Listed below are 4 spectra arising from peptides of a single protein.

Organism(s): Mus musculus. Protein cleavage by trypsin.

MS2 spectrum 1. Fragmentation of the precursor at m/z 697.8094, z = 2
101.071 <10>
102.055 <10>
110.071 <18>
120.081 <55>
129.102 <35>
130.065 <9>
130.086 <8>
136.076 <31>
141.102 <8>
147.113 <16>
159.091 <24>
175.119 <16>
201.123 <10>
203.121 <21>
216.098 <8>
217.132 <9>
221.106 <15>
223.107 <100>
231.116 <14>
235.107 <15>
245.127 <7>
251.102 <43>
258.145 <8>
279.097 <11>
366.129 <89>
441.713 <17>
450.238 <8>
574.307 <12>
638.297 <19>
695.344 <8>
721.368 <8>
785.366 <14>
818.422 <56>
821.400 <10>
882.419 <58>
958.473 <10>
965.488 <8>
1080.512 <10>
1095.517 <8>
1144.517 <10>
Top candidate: SYDFPFGMGM[Oxidation]VK
Conf.: fairly confident, 95%
Fragment assignments: 120.081 imm F | 129.102 y1-H2O+ | 130.086 y1-NH3+ | 136.076 imm Y | 147.113 y1+ | 217.132 int FP-CO | 223.107 a2+ | 245.127 int FP | 251.102 b2+ | 279.097 int YD | 366.129 b3+ | 441.713 y8++ | 450.238 y4+ | 638.297 y6+ | 721.368 y7-CH4SO+ | 785.366 y7+ | 818.422 y8-CH4SO+ | 882.419 y8+ | 965.488 y9-CH4SO+ | 1080.512 y10-CH4SO+ | 1144.517 y10+

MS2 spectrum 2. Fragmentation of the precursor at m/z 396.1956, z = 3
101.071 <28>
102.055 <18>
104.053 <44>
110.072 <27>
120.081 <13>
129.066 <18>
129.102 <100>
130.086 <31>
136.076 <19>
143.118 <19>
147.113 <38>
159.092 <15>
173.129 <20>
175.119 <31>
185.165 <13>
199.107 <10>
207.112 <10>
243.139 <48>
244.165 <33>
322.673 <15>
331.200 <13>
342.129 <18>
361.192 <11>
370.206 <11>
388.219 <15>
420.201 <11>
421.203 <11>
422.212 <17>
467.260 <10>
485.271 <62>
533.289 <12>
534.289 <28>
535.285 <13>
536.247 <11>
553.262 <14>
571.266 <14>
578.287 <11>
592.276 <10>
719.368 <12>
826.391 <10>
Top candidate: MKTPEDPGSPK
Conf.: confident, 99%
Fragment assignments: 102.055 imm E | 104.053 imm M | 129.102 y1-H2O+ | 130.086 y1-NH3+ | 147.113 y1+ | 243.139 y5++ | 244.165 y2+ | 331.200 y3+ | 342.129 int PED | 361.192 b3+ | 370.206 y4-H2O+ | 388.219 y4+ | 467.260 y5-H2O+ | 485.271 y5+ | 826.391 y8+

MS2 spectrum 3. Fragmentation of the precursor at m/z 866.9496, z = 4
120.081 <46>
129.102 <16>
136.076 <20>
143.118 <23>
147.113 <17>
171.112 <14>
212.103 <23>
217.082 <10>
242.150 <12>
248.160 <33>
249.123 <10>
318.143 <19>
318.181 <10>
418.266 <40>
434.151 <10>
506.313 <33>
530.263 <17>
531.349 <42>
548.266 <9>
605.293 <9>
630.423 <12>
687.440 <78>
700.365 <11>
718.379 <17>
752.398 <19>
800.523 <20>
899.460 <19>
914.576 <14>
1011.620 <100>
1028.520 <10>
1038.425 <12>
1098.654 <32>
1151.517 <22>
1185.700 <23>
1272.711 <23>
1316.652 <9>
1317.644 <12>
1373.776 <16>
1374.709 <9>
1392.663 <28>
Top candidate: GIFTEGIC[Carbamidomethyl]C[Carbamidomethyl]IIAGLLGTGNGSTSSSPNIGVLGITK
Conf.: confident, 99%
Fragment assignments: 120.081 imm F | 129.102 y1-H2O+ | 143.118 a2+ | 147.113 y1+ | 171.112 b2+ | 212.103 int PN | 242.150 int IAG | 248.160 y2+ | 249.123 int FT | 318.181 b3+ | 418.266 y4+ | 434.151 int IC[Carbamidomethyl]C[Carbamidomethyl] | 506.313 y10++ | 530.263 b5-H2O+ | 531.349 y5+ | 548.266 b5+ | 605.293 b6+ | 630.423 y6+ | 687.440 y7+ | 700.365 b7-H2O+ | 718.379 b7+ | 800.523 y8+ | 914.576 y9+ | 1011.620 y10+ | 1038.425 b9+ | 1098.654 y11+ | 1151.517 b10+ | 1272.711 y13+ | 1317.644 b12-H2O+ | 1373.776 y14+ | 1392.663 b13+

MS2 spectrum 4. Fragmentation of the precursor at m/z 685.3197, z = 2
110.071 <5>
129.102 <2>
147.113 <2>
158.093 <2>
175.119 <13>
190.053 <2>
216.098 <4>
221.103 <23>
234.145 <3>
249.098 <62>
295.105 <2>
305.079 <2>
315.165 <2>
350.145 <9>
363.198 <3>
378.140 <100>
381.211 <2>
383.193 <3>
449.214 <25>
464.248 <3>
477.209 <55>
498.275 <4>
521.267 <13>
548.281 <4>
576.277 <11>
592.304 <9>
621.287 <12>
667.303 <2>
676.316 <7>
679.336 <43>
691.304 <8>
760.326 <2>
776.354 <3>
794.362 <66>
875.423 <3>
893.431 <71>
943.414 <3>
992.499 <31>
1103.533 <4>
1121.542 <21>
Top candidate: [Gln->pyro-Glu]-QHEVVDSAGTSTR
Conf.: confident, 99%
Fragment assignments: 110.071 imm H | 158.093 y1-NH3+ | 175.119 y1+ | 216.098 int SAG | 221.103 a2+ | 249.098 b2+ | 350.145 a3+ | 363.198 y3+ | 378.140 b3+ | 449.214 a4+ | 464.248 y4+ | 477.209 b4+ | 521.267 y5+ | 548.281 a5+ | 576.277 b5+ | 592.304 y6+ | 621.287 y12-NH3++ | 676.316 precursor-H2O++ | 679.336 y7+ | 691.304 b6+ | 760.326 b7-H2O+ | 776.354 y8-H2O+ | 794.362 y8+ | 875.423 y9-H2O+ | 893.431 y9+ | 992.499 y10+ | 1103.533 y11-H2O+ | 1121.542 y11+

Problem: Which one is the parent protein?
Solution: Solute carrier family 23 member 1 (Slc23a1, Q9Z2J0).

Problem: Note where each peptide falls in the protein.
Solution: MKTPEDPGSPK (1-11), QHEVVDSAGTSTR (12-24), GIFTEGICCIIAGLLGTGNGSTSSSPNIGVLGITK (366-400), SYDFPFGMGMVK (550-561).

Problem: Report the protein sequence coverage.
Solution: Covered: 71 of 605 residues = 12%.